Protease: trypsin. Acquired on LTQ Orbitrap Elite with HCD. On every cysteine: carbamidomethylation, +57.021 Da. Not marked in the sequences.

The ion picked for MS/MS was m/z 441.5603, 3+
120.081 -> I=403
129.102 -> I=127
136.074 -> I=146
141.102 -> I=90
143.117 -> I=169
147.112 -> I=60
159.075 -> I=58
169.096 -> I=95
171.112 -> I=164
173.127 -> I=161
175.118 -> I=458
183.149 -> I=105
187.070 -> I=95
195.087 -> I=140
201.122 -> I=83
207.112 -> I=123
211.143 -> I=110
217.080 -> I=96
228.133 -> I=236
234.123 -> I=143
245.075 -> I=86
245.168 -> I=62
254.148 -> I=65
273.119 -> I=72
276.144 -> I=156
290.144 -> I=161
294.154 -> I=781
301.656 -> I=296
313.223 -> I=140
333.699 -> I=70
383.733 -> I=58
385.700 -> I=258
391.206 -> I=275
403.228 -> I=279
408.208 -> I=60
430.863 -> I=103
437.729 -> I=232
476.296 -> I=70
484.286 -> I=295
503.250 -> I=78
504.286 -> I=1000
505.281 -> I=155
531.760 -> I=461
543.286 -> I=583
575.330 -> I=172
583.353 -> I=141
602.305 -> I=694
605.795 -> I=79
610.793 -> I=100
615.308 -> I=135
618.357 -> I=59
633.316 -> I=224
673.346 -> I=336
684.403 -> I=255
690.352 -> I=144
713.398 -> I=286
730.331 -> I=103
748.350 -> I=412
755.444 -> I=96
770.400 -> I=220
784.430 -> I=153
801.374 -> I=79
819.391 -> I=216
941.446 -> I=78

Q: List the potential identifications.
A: HGVPLADETLDR [99%]

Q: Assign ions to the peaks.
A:
175.118 → y1 +R
290.144 → y2 +D
403.228 → y3 +L
633.316 → y5 +ET
748.350 → y6 +D
195.087 → b2 +HG
294.154 → b3 +V
391.206 → b4 +P
504.286 → b5 +L
575.330 → b6 +A
690.352 → b7 +D
819.391 → b8 +E
273.119 → y2-NH3
615.308 → y5-H2O
730.331 → y6-H2O
276.144 → b3-H2O
476.296 → a5
254.148 → GVP internal

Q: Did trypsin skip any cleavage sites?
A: None present.

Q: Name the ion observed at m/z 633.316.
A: Ion y5 is the peak at m/z 633.316: the last 5 residues (ETLDR), charge 1+.

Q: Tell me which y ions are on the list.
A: y1, y2, y3, y5 and y6.

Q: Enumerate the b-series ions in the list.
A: b2, b3, b4, b5, b6, b7 and b8.